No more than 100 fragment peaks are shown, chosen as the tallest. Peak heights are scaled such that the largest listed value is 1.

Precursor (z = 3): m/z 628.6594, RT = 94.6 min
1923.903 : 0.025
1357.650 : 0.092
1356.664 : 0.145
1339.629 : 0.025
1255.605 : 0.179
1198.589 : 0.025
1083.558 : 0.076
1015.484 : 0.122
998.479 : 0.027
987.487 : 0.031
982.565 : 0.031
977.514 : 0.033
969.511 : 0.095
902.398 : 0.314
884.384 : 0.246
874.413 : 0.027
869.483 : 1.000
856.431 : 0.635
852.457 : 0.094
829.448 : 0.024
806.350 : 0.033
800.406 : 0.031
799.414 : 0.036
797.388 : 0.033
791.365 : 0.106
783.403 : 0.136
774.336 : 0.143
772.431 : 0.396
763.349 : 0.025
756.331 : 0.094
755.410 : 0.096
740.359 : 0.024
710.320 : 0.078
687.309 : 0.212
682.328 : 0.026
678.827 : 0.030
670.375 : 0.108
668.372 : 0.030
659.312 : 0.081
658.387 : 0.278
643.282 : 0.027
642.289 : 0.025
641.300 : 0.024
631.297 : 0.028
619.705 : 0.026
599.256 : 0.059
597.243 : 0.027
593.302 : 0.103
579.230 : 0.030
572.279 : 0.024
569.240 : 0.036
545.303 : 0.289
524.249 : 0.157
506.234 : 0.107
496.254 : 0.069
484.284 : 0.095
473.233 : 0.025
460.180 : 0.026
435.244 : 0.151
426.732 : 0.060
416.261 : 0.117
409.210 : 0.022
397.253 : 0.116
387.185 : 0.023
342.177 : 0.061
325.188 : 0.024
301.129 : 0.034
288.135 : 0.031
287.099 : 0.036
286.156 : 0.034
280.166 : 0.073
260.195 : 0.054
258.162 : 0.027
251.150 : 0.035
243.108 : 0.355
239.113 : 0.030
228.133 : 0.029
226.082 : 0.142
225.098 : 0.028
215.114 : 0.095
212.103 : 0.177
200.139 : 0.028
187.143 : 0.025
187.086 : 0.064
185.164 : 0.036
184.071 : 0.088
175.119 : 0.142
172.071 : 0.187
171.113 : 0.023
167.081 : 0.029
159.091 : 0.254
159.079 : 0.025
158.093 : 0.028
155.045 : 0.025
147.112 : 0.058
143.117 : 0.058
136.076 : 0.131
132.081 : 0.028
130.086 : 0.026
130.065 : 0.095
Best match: DGLTHYSQLPNIEQLR
Reliability: near certain
PTMs: none
Monoisotopic mass: 1882.9537 Da
Precursor mass error: +1.4 ppm
Intensity explained: 51%
Bonds covered: 11 of 15
Precursor neutral mass: 1882.956 Da
Ion assignments: 869.483 [y7] | 772.431 [y6] | 902.398 [b8] | 545.303 [y4] | 658.387 [y5] | 884.384 [b8-H2O] | 687.309 [b6] | 212.103 [internal PN] | 524.249 [b5] | 435.244 [y7(2+)] | 774.336 [b7] | 175.119 [y1] | 136.076 [immonium Y] | 1015.484 [b9] | 416.261 [y3] | 506.234 [b5-H2O] | 755.410 [y6-NH3] | 852.457 [y7-NH3] | 756.331 [b7-H2O] | 659.312 [a6] | 496.254 [a5] | 426.732 [y7-NH3(2+)] | 143.117 [internal GL-CO] | 301.129 [internal HY] | 987.487 [a9] | 982.565 [y8] | 239.113 [internal TH] | 228.133 [internal NI] | 158.093 [y1-NH3] | 200.139 [internal NI-CO] | 155.045 [b2-H2O] | 325.188 [internal LPN] | 387.185 [b4] | 171.113 [internal GL]
Probably mixed in: NGAVWTGDNIGEWSHLK/3 at m/z 628.64, with 147.112 [y1] | 172.071 [b2] | 243.108 [b3] | 260.195 [y2] | 342.177 [b4] | 397.253 [y3] | 484.284 [y4] | 799.414 [y6] | 856.431 [y7] | 969.511 [y8] | 1083.558 [y9] | 1198.589 [y10] | 1255.605 [y11]

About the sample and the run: Sample species: Mytilus edulis. Sample conditions: material: digestive gland mitochondria; extract: phosphoprotein enrichment; treatment: hypoxia-reoxygenation (10 min anoxia, 15 min reoxygenation). Cleaved with trypsin. Acquisition instrument: Q Exactive.